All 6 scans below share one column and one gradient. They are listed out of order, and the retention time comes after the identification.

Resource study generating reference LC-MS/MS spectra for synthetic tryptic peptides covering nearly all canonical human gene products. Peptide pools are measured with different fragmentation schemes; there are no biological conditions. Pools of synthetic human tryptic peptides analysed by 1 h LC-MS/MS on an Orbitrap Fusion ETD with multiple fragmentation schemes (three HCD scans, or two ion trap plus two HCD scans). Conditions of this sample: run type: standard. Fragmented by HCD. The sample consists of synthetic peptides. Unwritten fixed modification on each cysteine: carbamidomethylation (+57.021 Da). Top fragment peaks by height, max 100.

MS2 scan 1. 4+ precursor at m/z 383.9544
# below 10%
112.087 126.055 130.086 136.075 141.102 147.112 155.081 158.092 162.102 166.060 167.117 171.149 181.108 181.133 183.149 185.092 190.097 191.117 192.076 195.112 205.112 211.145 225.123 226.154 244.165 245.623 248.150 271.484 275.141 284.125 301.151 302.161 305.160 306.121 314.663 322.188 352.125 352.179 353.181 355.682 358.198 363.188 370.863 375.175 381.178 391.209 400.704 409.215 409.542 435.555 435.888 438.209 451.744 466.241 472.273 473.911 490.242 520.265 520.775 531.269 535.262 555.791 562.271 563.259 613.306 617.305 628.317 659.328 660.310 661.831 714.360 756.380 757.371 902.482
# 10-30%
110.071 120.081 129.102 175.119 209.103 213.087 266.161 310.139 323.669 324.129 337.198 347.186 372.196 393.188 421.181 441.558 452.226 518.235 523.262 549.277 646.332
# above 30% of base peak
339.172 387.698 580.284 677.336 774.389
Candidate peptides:
#1 LPPDAHKPPGGGSFR [very high, 99%]
Interpreted peaks: 110.071 immonium H, 112.087 immonium R-NH3, 120.081 immonium F, 155.081 int. PG, 158.092 y1-NH3, 167.117 int. PP-CO, 175.119 y1, 181.108 int. AH-CO, 183.149 a2, 185.092 int. PD-CO, 195.112 int. PP, 205.112 y3^2, 209.103 int. AH, 211.145 b2, 213.087 int. PD, 226.154 int. KP, 266.161 int. HK, 284.125 int. PDA, 305.160 y2-NH3, 310.139 int. PPD, 322.188 y2, 324.129 int. DAH, 337.198 int. AHK, 339.172 y7^2, 347.186 y10^3, 355.682 y14^4, 370.863 y11^3, 381.178 int. PPDA, 387.698 y8^2, 391.209 y3-H2O, 409.215 y3, 421.181 int. PDAH, 441.558 y13^3, 451.744 y9^2, 452.226 int. DAHK, 466.241 y4, 473.911 y14^3, 518.235 int. PPDAH, 523.262 y5, 549.277 int. PDAHK, 555.791 y11^2, 562.271 y6-H2O, 563.259 y6-NH3, 580.284 y6, 613.306 y12^2, 646.332 int. PPDAHK, 659.328 y7-H2O, 660.310 y7-NH3, 661.831 y13^2, 677.336 y7, 756.380 y8-H2O, 757.371 y8-NH3, 774.389 y8, 902.482 y9
Retention time: 18.1 min

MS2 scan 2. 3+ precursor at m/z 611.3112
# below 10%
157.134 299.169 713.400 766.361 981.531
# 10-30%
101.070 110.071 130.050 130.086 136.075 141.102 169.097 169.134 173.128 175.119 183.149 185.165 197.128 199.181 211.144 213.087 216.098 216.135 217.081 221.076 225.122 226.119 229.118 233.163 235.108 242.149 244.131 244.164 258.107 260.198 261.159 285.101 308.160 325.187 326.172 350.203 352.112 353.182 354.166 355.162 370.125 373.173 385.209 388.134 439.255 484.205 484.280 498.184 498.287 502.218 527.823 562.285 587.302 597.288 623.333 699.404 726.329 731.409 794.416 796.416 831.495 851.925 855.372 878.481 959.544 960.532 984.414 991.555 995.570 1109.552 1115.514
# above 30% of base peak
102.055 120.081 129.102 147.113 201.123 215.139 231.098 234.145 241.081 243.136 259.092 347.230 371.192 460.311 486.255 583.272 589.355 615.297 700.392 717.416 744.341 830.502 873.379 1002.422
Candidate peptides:
#1 KDELEEEELQELLSK [very high, 99%]
Interpreted peaks: 101.070 immonium Q, 102.055 immonium E, 129.102 y1-H2O, 130.086 y1-NH3, 147.113 y1, 173.128 int. LS-CO, 201.123 int. LS, 215.139 int. EL-CO, 216.135 a2, 225.122 int. EL-H2O, 226.119 b2-H2O, 231.098 int. EE-CO, 234.145 y2, 241.081 int. EE-H2O, 242.149 int. LQ, 243.136 int. EL, 244.131 b2, 258.107 int. QE, 259.092 int. EE, 347.230 y3, 350.203 y6-H2O^2, 353.182 int. ELQ-H2O, 355.162 b3-H2O, 370.125 int. EEE-H2O, 371.192 int. ELQ, 373.173 b3, 388.134 int. EEE, 460.311 y4, 484.280 int. LQEL, 486.255 b4, 587.302 a5, 589.355 y5, 597.288 b5-H2O, 615.297 b5, 699.404 y6-H2O, 700.392 y6-NH3, 717.416 y6, 726.329 b6-H2O, 744.341 b6, 830.502 y7, 855.372 b7-H2O, 873.379 b7, 959.544 y8, 984.414 b8-H2O, 1002.422 b8, 1115.514 b9
Retention time: 44.1 min

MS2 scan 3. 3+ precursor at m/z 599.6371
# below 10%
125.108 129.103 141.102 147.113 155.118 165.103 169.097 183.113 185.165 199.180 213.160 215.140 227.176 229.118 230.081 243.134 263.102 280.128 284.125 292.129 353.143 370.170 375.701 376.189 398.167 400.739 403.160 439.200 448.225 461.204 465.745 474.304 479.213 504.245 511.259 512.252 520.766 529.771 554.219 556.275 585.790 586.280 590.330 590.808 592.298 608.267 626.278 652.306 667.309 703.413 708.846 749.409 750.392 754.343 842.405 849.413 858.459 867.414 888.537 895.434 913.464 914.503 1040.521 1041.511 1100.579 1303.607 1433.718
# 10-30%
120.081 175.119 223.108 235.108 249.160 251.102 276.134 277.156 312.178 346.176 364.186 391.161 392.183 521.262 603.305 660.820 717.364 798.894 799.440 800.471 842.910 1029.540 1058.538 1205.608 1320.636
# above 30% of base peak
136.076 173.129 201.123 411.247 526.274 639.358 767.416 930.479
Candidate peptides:
#1 LSYLDFQYQLDVHR [very high, 99%]
Interpreted peaks: 120.081 immonium F, 136.076 immonium Y, 173.129 a2, 175.119 y1, 183.113 b2-H2O, 201.123 b2, 223.108 int. SY-CO, 229.118 int. LD, 235.108 int. DF-CO, 249.160 int. YL-CO, 251.102 int. SY, 263.102 int. DF, 276.134 int. FQ, 277.156 int. YL, 292.129 int. QY, 312.178 y2, 346.176 b3-H2O, 364.186 b3, 375.701 y6-NH3^2, 376.189 int. LDF, 391.161 int. DFQ, 392.183 int. YLD, 411.247 y3, 439.200 int. FQY, 465.745 y7^2, 479.213 int. SYLD, 504.245 int. LDFQ, 520.766 y8-H2O^2, 521.262 y8-NH3^2, 526.274 y4, 529.771 y8^2, 592.298 b5, 603.305 y9^2, 639.358 y5, 652.306 y10-NH3^2, 660.820 y10^2, 708.846 y11-NH3^2, 717.364 y11^2, 749.409 y6-H2O, 750.392 y6-NH3, 767.416 y6, 798.894 y12^2, 842.405 y13^2, 842.910 y13^2 iso1, 849.413 b7-H2O, 930.479 y7, 1040.521 y8-H2O, 1041.511 y8-NH3, 1058.538 y8, 1205.608 y9, 1303.607 y10-NH3, 1320.636 y10, 1433.718 y11
Retention time: 44.1 min

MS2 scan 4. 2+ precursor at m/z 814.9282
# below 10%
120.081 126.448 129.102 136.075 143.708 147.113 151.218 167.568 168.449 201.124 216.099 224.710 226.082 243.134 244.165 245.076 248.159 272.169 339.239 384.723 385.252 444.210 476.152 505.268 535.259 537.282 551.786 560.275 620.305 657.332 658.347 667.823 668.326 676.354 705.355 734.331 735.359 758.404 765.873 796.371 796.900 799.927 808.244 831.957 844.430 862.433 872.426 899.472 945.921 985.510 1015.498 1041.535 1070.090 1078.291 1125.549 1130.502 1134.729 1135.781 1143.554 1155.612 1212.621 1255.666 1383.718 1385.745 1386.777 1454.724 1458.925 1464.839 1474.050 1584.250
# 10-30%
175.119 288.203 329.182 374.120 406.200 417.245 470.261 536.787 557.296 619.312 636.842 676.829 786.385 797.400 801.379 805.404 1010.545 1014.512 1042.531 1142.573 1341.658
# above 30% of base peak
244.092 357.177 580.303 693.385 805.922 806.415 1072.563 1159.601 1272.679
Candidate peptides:
#1 NELLSPLKDSDEIR [very high, 99%]
Interpreted peaks: 175.119 y1, 201.124 int. LS, 216.099 a2, 226.082 b2-H2O, 243.134 int. EL, 244.092 b2, 245.076 int. DE, 288.203 y2, 329.182 a3, 339.239 int. PLK, 357.177 b3, 417.245 y3, 470.261 b4, 536.787 y9^2, 557.296 b5, 580.303 y10^2, 619.312 y5, 636.842 y11^2, 693.385 y12^2, 734.331 y6, 805.922 precursor-H2O^2, 806.415 precursor-NH3^2, 844.430 y7-H2O, 862.433 y7, 1010.545 b9, 1072.563 y9, 1142.573 y10-NH3, 1159.601 y10, 1212.621 b11, 1255.666 y11-NH3, 1272.679 y11, 1341.658 b12, 1385.745 y12, 1454.724 b13
Retention time: 35.0 min

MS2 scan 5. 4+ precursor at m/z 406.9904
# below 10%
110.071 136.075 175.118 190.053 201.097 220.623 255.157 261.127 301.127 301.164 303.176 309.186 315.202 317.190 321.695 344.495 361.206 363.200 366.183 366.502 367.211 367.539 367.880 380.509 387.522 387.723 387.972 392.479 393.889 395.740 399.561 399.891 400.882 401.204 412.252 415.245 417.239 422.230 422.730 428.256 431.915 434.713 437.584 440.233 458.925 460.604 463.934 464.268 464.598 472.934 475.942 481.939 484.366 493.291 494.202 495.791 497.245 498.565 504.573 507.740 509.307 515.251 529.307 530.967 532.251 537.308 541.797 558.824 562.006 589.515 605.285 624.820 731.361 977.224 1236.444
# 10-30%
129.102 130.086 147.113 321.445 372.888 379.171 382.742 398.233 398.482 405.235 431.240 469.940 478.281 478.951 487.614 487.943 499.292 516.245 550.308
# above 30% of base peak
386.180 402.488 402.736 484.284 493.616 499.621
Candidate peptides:
#1 QPRPRPEVRPPPAK [very high, 99%]
Interpreted peaks: 129.102 y1-H2O, 130.086 y1-NH3, 147.113 y1, 255.157 y5^2, 309.186 b5-H2O^2, 315.202 y3, 363.200 int. PPPA, 372.888 b9^3, 382.742 y7^2, 402.488 precursor-H2O^4, 402.736 precursor-NH3^4, 405.235 b10^3, 412.252 y4, 415.245 y11^3, 422.230 b7-H2O^2, 422.730 b7-NH3^2, 431.240 b7^2, 437.584 b11^3, 469.940 b12^3, 493.616 b13^3, 495.791 y9^2, 509.307 y5, 550.308 b9-NH3^2, 558.824 b9^2
Retention time: 13.2 min

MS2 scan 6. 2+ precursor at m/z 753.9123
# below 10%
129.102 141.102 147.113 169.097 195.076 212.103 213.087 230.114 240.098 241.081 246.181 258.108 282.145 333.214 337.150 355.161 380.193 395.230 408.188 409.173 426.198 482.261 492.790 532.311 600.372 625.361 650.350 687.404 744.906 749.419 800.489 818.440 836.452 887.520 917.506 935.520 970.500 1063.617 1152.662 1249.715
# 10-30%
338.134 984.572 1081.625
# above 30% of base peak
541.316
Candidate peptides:
#1 QEPAPPSLSPAVSVK [very high, 99%]
Interpreted peaks: 129.102 y1-H2O, 141.102 int. PA-CO, 147.113 y1, 169.097 int. PA, 230.114 a2, 240.098 b2-H2O, 241.081 b2-NH3, 246.181 y2, 258.108 b2, 282.145 int. PPS, 333.214 y3, 337.150 b3-H2O, 338.134 b3-NH3, 355.161 b3, 395.230 int. PPSL, 408.188 b4-H2O, 409.173 b4-NH3, 426.198 b4, 482.261 int. PPSLS, 492.790 y10^2, 532.311 y11-H2O^2, 541.316 y11^2, 600.372 y6, 625.361 y13^2, 687.404 y7, 744.906 precursor-H2O^2, 800.489 y8, 887.520 y9, 984.572 y10, 1063.617 y11-H2O, 1081.625 y11, 1152.662 y12, 1249.715 y13
Retention time: 33.5 min